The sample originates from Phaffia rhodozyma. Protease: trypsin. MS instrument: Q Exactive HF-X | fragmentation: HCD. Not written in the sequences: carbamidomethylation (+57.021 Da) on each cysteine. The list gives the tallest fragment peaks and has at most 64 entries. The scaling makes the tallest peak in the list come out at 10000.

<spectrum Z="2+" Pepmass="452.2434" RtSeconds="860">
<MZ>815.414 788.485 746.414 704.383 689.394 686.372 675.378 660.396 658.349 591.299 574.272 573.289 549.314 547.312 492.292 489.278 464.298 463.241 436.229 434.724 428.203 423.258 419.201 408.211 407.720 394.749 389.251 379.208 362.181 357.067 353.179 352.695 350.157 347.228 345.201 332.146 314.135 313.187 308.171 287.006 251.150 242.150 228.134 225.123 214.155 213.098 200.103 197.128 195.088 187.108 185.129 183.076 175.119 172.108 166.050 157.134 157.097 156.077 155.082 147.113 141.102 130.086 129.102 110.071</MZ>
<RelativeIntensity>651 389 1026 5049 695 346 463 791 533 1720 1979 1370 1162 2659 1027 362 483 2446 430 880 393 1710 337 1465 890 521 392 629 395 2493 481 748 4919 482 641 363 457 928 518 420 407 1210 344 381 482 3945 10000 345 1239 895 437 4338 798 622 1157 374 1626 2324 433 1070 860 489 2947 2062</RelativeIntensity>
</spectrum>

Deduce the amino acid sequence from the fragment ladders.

At charge 2+, a precursor m/z of 452.2434 gives a neutral mass of 902.472 Da.

y series, reading in from the C-terminus, initial value water plus a proton (19.018):
y1 156.077: +137.059 = H
y2 213.098: +57.021 = G
y3 350.157: +137.059 = H
y4 463.241: +113.084 = L/I
y5 591.299: +128.058 = Q
y6 704.383: +113.084 = L/I
Whole peptide (MH+) minus the last y ion: 199.10 = a gap consistent with A + Q

With a proton (1.007) as the starting point, the b ladder from the N-terminus reads:
b2 200.103: +199.096 = a gap consistent with A + Q
b3 313.187: +113.084 = L/I

These singly charged ions give only part of the sequence: <199.096>LQLHGH. Each L may be isoleucine.

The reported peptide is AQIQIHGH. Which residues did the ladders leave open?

AQ weighs 199.096, for the gap of 199.096.
The whole peptide comes to 902.472 Da, against 902.472 measured.

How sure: near certain, 99%
Ion assignments:
y1: 156.077
y2: 213.098
y3: 350.157
y4: 463.241
y5: 591.299
y6: 704.383
y6 2+: 352.695
b2: 200.103
b3: 313.187
y2-H2O: 195.088
y3-H2O: 332.146
y5-NH3: 574.272
y7-NH3: 815.414
y7-NH3 2+: 408.211
b2-NH3: 183.076
a2: 172.108
QI-CO internal: 214.155
QI internal: 242.150
IH internal: 251.150
IHG internal: 308.171
QIH internal: 379.208
QIHG internal: 436.229
IQIH internal: 492.292
imm. H: 110.071